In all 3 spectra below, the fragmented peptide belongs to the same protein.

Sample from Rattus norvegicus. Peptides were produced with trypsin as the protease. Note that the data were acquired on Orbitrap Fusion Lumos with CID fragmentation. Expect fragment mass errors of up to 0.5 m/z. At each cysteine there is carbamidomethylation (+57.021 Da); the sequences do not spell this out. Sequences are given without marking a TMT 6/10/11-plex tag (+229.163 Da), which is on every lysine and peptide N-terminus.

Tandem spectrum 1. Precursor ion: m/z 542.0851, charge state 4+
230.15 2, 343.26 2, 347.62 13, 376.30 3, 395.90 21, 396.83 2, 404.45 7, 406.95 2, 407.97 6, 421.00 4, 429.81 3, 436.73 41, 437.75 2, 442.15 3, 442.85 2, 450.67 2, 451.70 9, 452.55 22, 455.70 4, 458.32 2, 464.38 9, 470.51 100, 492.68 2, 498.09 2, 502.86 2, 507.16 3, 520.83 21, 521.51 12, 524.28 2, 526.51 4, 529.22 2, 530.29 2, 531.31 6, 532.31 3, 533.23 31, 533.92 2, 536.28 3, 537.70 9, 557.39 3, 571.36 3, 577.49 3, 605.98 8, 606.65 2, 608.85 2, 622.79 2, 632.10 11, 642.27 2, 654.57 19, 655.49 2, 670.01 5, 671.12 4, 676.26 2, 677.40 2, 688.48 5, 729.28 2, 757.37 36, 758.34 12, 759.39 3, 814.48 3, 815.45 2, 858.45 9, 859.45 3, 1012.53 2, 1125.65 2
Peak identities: y1 +K = 376.30; y3 2+ +GK = 395.90; y4 2+ +I = 452.55; y5 2+ +H = 520.83; y6 2+ +I = 577.49; y7 2+ +G = 605.98; y7 3+ = 404.45; y8 2+ +P = 654.57; y8 3+ = 436.73; y9 3+ +T = 470.51; b2 +IV = 442.15; b3 +E = 571.36; b5 +AD = 757.37; b6 +T = 858.45; b8 +PG = 1012.53; b9 +I = 1125.65; b10 2+ +H = 632.10; b11 2+ +I = 688.48; precursor-H2O 4+ = 537.70; b5 iso1 = 758.34; b6 iso1 = 859.45
Candidate sequences:
1. IVEADTPGIHIGKK - confident, 99%

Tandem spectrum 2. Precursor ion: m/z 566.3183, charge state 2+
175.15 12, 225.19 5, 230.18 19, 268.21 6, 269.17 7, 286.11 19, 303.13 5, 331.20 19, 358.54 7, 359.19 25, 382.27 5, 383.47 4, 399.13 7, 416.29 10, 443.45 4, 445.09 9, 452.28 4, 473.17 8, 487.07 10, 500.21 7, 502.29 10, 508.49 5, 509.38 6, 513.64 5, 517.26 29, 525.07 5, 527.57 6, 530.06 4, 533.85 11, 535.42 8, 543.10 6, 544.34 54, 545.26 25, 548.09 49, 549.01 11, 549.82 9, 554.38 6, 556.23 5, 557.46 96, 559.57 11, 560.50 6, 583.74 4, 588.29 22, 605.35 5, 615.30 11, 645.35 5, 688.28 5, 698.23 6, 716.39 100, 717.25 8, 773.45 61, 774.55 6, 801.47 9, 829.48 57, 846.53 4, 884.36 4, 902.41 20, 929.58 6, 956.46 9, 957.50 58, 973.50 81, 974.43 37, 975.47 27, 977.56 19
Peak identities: y1 +R = 175.15; y2 +Q = 303.13; y4 +QI = 544.34; y5 +A = 615.30; y6 +T = 716.39; y7 +G = 773.45; b1 +E = 359.19; b3 +GT = 517.26; b4 +A = 588.29; b6 +QI = 829.48; b7 +Q = 957.50; y2-NH3 = 286.11; a1 = 331.20; a6 = 801.47; a7 = 929.58; y3 or b2 = 416.29; precursor-H2O 2+ = 557.46; y4 iso1 = 545.26; y6 iso1 = 717.25; y7 iso1 = 774.55
Candidate sequences:
1. EGTAQIQR - confident, 99%

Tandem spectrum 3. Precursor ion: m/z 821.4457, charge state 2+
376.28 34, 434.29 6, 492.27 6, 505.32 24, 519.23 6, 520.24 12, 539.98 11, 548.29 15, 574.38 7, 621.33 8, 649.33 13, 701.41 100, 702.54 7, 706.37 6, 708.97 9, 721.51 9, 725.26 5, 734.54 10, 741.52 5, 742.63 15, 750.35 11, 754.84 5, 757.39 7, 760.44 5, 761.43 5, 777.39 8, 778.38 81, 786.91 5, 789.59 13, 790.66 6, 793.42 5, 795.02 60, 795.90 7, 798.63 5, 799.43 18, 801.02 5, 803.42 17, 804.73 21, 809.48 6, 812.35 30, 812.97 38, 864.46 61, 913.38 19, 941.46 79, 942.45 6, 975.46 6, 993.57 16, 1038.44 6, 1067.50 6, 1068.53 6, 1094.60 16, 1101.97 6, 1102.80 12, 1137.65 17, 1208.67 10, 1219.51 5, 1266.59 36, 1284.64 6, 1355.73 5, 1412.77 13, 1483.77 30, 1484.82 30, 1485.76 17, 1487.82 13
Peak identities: y1 +K = 376.28; y2 +E = 505.32; y4 +PV = 701.41; y5 +Y = 864.46; y6 +E = 993.57; y7 +T = 1094.60; y8 +N = 1208.67; y9 +F = 1355.73; b2 +GF = 434.29; b3 +N = 548.29; b4 +T = 649.33; b5 +E = 778.38; b6 +Y = 941.46; b7 +P = 1038.44; b8 +V = 1137.65; b9 +E = 1266.59; y6-H2O = 975.46; b5-H2O = 760.44; a3 = 520.24; a4 = 621.33; a5 = 750.35; precursor-H2O 2+ = 812.35; y4 iso1 = 702.54; b6 iso1 = 942.45
Candidate sequences:
1. GFNTEYPVEK - confident, 99%

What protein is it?
Medium-chain specific acyl-CoA dehydrogenase, mitochondrial (Acadm, P08503).

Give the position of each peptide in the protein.
IVEADTPGIHIGKK (223-236), GFNTEYPVEK (380-389), EGTAQIQR (401-408).

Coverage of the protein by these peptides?
The peptides include 32 of the 421 residues of the protein (8%).